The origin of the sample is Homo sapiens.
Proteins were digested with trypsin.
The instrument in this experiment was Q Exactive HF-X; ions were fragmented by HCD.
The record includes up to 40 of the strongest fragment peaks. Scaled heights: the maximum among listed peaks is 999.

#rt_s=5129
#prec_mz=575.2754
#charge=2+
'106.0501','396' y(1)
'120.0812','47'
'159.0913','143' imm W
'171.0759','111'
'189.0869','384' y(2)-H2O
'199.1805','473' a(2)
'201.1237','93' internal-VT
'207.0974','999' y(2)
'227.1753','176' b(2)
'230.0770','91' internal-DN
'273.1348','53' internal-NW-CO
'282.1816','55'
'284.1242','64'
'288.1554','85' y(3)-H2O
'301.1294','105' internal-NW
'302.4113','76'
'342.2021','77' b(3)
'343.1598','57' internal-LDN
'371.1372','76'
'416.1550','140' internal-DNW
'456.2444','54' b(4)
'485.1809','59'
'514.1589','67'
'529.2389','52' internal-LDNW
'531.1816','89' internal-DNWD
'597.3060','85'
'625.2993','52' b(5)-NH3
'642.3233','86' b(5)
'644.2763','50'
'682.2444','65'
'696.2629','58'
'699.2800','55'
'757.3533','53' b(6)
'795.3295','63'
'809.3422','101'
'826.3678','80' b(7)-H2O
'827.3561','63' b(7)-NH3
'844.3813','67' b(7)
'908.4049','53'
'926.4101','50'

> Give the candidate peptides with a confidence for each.
LLDNWDSVTS (99%)

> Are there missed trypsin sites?
Zero missed sites.